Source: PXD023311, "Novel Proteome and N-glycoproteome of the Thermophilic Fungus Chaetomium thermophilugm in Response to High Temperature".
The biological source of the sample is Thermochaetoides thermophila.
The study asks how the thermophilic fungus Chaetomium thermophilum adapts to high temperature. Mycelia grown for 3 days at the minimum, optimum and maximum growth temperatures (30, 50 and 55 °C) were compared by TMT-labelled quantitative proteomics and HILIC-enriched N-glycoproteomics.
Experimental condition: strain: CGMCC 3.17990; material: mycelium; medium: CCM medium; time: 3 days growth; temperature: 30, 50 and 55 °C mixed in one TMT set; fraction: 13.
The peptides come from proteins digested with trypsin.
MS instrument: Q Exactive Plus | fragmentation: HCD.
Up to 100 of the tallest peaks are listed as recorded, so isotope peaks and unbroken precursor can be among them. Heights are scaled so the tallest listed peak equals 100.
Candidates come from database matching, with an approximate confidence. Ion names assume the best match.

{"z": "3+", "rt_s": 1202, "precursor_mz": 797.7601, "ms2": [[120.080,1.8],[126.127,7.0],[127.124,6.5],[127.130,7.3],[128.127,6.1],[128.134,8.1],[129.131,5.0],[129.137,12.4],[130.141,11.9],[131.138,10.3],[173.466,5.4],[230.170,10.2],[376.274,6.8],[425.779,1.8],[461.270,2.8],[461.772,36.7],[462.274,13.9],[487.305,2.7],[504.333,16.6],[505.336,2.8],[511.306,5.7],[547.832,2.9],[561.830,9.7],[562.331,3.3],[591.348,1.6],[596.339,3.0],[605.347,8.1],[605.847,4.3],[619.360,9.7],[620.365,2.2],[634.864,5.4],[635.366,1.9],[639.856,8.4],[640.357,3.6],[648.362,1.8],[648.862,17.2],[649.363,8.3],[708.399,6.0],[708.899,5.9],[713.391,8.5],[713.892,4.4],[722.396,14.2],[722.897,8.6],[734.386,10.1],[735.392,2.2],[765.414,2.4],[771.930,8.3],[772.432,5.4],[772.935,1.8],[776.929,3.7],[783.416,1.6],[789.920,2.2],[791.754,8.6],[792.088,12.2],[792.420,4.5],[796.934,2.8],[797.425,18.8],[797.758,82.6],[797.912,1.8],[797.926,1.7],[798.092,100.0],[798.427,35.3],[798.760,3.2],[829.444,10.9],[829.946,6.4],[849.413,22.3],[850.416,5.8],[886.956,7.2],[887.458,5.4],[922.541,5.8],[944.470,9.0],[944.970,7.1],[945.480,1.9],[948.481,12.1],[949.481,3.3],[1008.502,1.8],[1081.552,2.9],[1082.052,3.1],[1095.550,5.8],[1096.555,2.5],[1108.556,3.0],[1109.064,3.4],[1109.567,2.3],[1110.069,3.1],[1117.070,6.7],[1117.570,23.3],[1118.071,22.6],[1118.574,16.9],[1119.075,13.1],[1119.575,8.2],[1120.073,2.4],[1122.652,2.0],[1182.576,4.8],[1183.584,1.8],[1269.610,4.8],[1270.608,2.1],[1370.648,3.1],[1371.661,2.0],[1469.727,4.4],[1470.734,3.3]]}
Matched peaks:
mz,ion
376.274,y1 +K[+229.1629]
504.333,y2 +Q
619.360,y3 +D
734.386,y4 +D
849.413,y5 +D
948.481,y6 +V
1095.550,y7 +F
1182.576,y8 +S
1269.610,y9 +S
1370.648,y10 +T
1469.727,y11 +V
922.541,b4
461.772,b4++
511.306,b5++ +V
1122.652,b6 +T
561.830,b6++
605.347,b7++ +S
648.862,b8++ +S
722.396,b9++ +F
771.930,b10++ +V
829.444,b11++ +D
886.956,b12++ +D
944.470,b13++ +D
1008.502,b14++ +Q
487.305,y2-NH3
596.339,b7-H2O++
639.856,b8-H2O++
713.391,b9-H2O++
791.754,precursor-H2O+++
797.758,precursor+++
120.080,Imm-F
230.170,intact tag
126.127,reporter
127.124,reporter
127.130,reporter
128.127,reporter
128.134,reporter
129.131,reporter
129.137,reporter
130.141,reporter
131.138,reporter
462.274,b4++ isotope
505.336,y2 isotope
562.331,b6++ isotope
605.847,b7++ isotope
620.365,y3 isotope
640.357,b8-H2O++ isotope
649.363,b8++ isotope
713.892,b9-H2O++ isotope
722.897,b9++ isotope
735.392,y4 isotope
772.432,b10++ isotope
772.935,b10++ 2nd isotope
792.088,precursor-H2O+++ isotope
792.420,precursor-H2O+++ 2nd isotope
798.092,precursor+++ isotope
798.427,precursor+++ 2nd isotope
798.760,precursor+++ 3rd isotope
829.946,b11++ isotope
850.416,y5 isotope
887.458,b12++ isotope
944.970,b13++ isotope
945.480,b13++ 2nd isotope
949.481,y6 isotope
1096.555,y7 isotope
1183.584,y8 isotope
1270.608,y9 isotope
1371.661,y10 isotope
1470.734,y11 isotope
Candidates:
* [+229.1629]-GK[+229.1629]YDVTSSFVDDDQK[+229.1629] (prob. 0.99)
Mods: a TMT 6/10/11-plex tag on the N-terminus, a TMT 6/10/11-plex tag on K2 and a TMT 6/10/11-plex tag on K15
Chemical formula: C97[13C]12H170N21[15N]3O35
Calculated monoisotopic mass: 2390.2574 Da
Error: +0.4 ppm
Bond coverage: 11 of 14
Species: Chaetomium thermophilum
Precursor neutral mass: 2390.258 Da
Residues the ladder does not order: G1-D4